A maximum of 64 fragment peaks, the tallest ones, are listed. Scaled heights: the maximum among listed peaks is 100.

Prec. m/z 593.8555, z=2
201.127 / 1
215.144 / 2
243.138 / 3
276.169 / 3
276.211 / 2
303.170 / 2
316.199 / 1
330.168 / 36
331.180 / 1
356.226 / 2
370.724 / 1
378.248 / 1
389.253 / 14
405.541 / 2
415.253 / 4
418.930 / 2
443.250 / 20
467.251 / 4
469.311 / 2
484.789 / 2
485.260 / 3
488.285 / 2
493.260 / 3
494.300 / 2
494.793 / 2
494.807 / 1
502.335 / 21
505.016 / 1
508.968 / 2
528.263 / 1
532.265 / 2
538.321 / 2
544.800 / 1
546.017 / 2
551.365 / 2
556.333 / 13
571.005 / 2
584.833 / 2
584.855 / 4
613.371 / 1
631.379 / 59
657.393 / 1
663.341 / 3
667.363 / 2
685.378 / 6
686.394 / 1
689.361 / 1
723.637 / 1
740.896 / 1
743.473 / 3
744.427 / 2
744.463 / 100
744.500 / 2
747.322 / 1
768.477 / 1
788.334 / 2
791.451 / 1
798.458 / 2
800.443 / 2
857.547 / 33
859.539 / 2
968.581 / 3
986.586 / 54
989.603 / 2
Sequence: SLEILQ(deam)ILTR
ID confidence: very high
Error: -0.4 ppm | Intensity explained: 83% | Protein match: Caspase-3 (CASP7, A0AAA9S706) | Location: 283-292 | Taxon: Bos taurus | Measured neutral mass: 1185.696 Da | Residues whose order the peaks leave open: S1-L2, T9-R10
Peaks accounted for:
201.127 / 1 = b_2
215.144 / 2 = n/a
243.138 / 3 = n/a
276.169 / 3 = y_2
276.211 / 2 = n/a
303.170 / 2 = n/a
316.199 / 1 = n/a
330.168 / 36 = b_3
331.180 / 1 = n/a
356.226 / 2 = n/a
370.724 / 1 = n/a
378.248 / 1 = n/a
389.253 / 14 = y_3
405.541 / 2 = n/a
415.253 / 4 = a_4
418.930 / 2 = n/a
443.250 / 20 = b_4
467.251 / 4 = n/a
469.311 / 2 = n/a
484.789 / 2 = y_8-H2O^2
485.260 / 3 = int(EILQ(deam))
488.285 / 2 = n/a
493.260 / 3 = n/a
494.300 / 2 = n/a
494.793 / 2 = n/a
494.807 / 1 = n/a
502.335 / 21 = y_4
505.016 / 1 = n/a
508.968 / 2 = n/a
528.263 / 1 = n/a
532.265 / 2 = n/a
538.321 / 2 = b_5-H2O
544.800 / 1 = n/a
546.017 / 2 = n/a
551.365 / 2 = n/a
556.333 / 13 = b_5
571.005 / 2 = n/a
584.833 / 2 = n/a
584.855 / 4 = p-H2O^2
613.371 / 1 = y_5-H2O
631.379 / 59 = y_5
657.393 / 1 = n/a
663.341 / 3 = n/a
667.363 / 2 = b_6-H2O
685.378 / 6 = b_6
686.394 / 1 = n/a
689.361 / 1 = n/a
723.637 / 1 = n/a
740.896 / 1 = n/a
743.473 / 3 = n/a
744.427 / 2 = n/a
744.463 / 100 = y_6
744.500 / 2 = n/a
747.322 / 1 = n/a
768.477 / 1 = n/a
788.334 / 2 = n/a
791.451 / 1 = n/a
798.458 / 2 = b_7
800.443 / 2 = n/a
857.547 / 33 = y_7
859.539 / 2 = n/a
968.581 / 3 = y_8-H2O
986.586 / 54 = y_8
989.603 / 2 = n/a

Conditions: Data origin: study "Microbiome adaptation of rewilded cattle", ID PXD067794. Organism(s): Bos taurus. The proteins underwent trypsin digestion. What were the spectra measured on? timsTOF Pro.